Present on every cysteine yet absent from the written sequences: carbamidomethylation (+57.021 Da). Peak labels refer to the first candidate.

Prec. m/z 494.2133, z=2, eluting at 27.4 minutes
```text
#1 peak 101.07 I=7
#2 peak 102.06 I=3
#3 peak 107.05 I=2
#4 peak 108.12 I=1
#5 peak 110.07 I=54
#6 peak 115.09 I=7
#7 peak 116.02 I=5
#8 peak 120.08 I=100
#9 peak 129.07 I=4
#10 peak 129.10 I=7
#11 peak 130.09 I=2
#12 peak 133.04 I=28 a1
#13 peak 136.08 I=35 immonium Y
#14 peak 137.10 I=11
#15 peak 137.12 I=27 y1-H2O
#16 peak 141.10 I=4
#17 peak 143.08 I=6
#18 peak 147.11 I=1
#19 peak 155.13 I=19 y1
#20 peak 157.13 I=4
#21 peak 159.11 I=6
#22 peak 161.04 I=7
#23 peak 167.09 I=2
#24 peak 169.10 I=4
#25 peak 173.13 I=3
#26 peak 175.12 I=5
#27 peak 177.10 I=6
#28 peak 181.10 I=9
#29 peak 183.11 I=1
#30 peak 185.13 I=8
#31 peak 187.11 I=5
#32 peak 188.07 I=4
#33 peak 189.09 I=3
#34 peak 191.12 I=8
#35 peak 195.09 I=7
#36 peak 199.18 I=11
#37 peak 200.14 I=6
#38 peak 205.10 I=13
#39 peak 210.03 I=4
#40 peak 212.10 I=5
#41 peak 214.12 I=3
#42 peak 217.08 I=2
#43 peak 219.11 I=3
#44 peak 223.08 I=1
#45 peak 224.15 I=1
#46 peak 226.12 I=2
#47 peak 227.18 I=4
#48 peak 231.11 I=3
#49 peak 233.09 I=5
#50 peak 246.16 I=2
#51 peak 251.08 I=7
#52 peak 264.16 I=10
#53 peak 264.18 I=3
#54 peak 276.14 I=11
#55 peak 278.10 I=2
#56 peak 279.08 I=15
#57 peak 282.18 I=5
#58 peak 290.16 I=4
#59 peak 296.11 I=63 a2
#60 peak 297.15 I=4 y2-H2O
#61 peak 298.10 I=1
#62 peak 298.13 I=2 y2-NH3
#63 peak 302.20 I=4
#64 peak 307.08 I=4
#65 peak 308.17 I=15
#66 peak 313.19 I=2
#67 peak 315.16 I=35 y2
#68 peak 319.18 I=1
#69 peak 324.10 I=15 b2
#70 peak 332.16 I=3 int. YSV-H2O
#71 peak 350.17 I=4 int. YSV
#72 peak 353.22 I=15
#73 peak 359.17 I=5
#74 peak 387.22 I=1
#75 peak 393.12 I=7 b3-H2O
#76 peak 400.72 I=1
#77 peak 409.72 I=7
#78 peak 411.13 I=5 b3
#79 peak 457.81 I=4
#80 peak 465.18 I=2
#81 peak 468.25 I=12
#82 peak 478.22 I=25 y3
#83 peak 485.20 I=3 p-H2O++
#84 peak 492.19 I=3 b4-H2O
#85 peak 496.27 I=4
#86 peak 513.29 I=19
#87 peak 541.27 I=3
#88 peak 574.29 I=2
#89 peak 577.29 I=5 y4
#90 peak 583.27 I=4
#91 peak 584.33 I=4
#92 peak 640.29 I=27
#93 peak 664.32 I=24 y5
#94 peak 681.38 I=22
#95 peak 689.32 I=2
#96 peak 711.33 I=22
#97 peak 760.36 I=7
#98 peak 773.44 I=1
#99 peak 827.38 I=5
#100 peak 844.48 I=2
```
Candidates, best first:
  CYSVYCK[Label:13C(6)15N(2)] (0.99)
Chemical formula: C36[13C]6H62N8[15N]2O13S2; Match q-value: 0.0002

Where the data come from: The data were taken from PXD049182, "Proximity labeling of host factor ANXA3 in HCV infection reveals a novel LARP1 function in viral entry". Experimental condition: organism: Homo sapiens; hepatitis C virus; strain: Huh7.5; material: cell lysate streptavidin pull-down; extract: biotinylated proteins, streptavidin enrichment, in-gel trypsin digest. The protease here was trypsin. Fragmentation by HCD; spectra measured on Q Exactive.